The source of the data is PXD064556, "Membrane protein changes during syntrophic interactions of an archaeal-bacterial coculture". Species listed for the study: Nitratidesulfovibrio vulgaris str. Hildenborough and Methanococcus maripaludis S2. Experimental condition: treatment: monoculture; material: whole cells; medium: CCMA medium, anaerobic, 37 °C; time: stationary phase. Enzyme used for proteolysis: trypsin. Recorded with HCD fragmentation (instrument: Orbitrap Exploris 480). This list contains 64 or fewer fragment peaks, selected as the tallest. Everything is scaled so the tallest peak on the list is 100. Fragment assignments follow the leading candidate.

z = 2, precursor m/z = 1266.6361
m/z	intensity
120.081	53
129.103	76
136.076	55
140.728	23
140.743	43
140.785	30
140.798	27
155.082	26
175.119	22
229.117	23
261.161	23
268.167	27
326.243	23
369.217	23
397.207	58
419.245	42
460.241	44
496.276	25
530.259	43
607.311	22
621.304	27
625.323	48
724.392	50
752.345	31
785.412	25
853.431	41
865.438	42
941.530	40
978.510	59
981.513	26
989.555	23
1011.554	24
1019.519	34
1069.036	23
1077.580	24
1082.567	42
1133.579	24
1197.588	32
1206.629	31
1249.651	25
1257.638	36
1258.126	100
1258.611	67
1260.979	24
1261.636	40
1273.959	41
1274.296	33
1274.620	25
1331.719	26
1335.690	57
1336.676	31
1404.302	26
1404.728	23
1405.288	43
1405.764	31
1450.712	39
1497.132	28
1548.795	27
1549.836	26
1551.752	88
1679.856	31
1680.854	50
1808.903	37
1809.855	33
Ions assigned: 155.08 b(2), 175.12 y(1), 229.12 int(EV), 268.17 b(3), 326.24 int(VLL), 369.22 a(4), 397.21 b(4), 419.25 y(3), 496.28 b(5), 607.31 b(6)-H2O, 621.30 y(5), 625.32 b(6), 724.39 b(7), 752.35 y(6), 853.43 b(8), 865.44 y(7), 978.51 y(8), 981.51 b(9), 1077.58 y(9), 1082.57 b(10), 1197.59 b(11), 1206.63 y(10), 1257.64 p-H2O^2, 1258.13 p-NH3^2, 1335.69 y(11), 1450.71 y(12), 1551.75 y(13), 1679.86 y(14), 1680.85 y(14) isotope, 1808.90 y(15)
Assignment: GPLEVEVEKTDEEVLLMSDLMR
Probability correct: 0.99
Modifications: none
Chemical formula: C108H182N26O39S2
Matched intensity: 50%
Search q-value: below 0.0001
Protein match: Tungsten containing formylmethanofuran dehydrogenase, subunit D (fwdD, Q6LXU9)
Residues: 102-123
Taxon: Methanococcus maripaludis
Order not shown by the fragments: G1-P2, S18-D19, L20-M21